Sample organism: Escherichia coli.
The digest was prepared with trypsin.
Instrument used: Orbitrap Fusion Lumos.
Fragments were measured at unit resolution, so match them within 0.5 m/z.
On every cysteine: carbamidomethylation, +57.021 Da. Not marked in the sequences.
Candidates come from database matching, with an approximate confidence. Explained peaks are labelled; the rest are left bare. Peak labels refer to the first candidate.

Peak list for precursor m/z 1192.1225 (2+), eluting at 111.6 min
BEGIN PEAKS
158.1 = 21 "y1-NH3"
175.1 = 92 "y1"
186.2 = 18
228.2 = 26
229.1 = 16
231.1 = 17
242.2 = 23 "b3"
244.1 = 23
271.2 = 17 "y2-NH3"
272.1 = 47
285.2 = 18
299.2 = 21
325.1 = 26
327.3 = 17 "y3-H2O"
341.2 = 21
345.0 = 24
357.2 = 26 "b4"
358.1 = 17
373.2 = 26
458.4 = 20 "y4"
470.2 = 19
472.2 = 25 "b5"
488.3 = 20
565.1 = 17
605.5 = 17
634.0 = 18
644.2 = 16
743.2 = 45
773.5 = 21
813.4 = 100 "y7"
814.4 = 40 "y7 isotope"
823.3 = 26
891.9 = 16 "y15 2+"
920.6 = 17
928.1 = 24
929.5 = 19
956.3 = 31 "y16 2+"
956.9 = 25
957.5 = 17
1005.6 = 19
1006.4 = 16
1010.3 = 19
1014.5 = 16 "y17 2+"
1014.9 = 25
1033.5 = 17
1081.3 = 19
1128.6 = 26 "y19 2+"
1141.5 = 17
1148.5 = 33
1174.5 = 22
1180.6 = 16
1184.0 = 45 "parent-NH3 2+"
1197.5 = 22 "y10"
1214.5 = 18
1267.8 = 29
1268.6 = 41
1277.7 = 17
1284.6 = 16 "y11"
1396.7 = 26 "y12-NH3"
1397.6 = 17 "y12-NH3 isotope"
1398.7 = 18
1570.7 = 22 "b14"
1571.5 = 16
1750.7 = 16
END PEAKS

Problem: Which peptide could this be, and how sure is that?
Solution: GALDDEQLKESIRDAHFIGLR - secure, 99%

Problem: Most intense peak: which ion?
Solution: m/z 813.4 = y7; the last 7 residues (AHFIGLR), charge 1+.